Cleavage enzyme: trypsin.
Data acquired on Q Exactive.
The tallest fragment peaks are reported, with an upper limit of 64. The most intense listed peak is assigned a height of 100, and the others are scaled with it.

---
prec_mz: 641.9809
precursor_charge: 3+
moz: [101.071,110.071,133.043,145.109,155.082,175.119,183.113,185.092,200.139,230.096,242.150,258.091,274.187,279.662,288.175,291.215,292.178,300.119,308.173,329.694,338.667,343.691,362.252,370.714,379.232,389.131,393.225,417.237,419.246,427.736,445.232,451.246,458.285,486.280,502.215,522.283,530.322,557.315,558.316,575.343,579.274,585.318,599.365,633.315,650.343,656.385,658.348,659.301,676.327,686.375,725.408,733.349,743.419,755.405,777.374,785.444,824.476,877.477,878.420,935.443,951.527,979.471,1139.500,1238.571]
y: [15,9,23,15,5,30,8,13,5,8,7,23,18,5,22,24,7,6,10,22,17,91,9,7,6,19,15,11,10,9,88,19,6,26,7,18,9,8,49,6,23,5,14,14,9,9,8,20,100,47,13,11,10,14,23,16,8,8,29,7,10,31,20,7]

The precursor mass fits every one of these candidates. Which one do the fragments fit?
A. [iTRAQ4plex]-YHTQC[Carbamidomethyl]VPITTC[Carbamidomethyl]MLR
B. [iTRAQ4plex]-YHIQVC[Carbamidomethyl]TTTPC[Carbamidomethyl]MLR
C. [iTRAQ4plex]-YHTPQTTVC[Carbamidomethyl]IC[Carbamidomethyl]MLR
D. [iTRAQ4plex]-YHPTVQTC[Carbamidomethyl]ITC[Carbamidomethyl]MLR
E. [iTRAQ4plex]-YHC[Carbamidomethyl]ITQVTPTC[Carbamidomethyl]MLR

Choice B, [iTRAQ4plex]-YHIQVC[Carbamidomethyl]TTTPC[Carbamidomethyl]MLR.

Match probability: 0.99
Fragment matches:
mz,ion
101.071,imm(Q)
110.071,imm(H)
133.043,imm(C(cam))
145.109,cleaved tag
175.119,y1
230.096,PC[Carbamidomethyl]-CO internal
242.150,IQ internal
258.091,PC[Carbamidomethyl] internal
279.662,b3^2+
308.173,b1
338.667,y5^2+
343.691,b4^2+
389.131,PC[Carbamidomethyl]M internal
393.225,b5^2+
417.237,a2
419.246,y3
445.232,b2
502.215,PC[Carbamidomethyl]ML internal
530.322,a3
558.316,b3
579.274,y4
659.301,y5-NH3
676.327,y5
686.375,b4
777.374,y6
785.444,b5
878.420,y7
979.471,y8
1139.500,y9
1238.571,y10